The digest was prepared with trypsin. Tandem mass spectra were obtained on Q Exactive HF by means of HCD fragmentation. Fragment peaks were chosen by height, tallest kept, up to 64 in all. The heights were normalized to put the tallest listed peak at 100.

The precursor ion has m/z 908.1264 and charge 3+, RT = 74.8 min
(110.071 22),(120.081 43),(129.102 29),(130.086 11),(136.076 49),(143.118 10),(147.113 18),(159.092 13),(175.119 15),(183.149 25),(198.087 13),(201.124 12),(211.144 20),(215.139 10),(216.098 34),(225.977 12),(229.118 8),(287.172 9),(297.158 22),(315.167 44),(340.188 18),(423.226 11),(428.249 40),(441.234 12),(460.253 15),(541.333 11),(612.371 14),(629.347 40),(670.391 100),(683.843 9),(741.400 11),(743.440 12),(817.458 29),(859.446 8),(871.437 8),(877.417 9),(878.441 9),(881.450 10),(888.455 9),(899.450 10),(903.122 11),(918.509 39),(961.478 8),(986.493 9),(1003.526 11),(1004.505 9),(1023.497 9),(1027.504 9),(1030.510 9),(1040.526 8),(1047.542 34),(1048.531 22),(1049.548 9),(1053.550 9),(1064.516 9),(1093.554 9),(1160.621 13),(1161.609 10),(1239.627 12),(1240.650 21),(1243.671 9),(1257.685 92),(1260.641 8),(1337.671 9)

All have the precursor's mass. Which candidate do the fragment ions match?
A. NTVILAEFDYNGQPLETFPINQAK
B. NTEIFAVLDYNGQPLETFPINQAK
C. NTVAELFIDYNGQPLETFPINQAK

A, NTVILAEFDYNGQPLETFPINQAK. Matched b and y ions stand at 17 for A, 12 for B and 13 for C.

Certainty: very high
Assignments: 120.081: imm. F | 129.102: y1-H2O | 130.086: y1-NH3 | 136.076: imm. Y | 147.113: y1 | 183.149: int. PL-CO | 198.087: b2-H2O | 201.124: y2-NH3 | 211.144: int. PL | 216.098: b2 | 287.172: y5(2+) | 297.158: b3-H2O | 315.167: b3 | 340.188: int. PLE | 428.249: b4 | 441.234: int. PLET | 460.253: y4 | 541.333: b5 | 612.371: b6 | 629.347: y11(2+) | 670.391: y6 | 741.400: b7 | 817.458: y7 | 918.509: y8 | 986.493: b9-NH3 | 1003.526: b9 | 1030.510: y9-NH3 | 1047.542: y9 | 1160.621: y10 | 1240.650: y11-NH3 | 1257.685: y11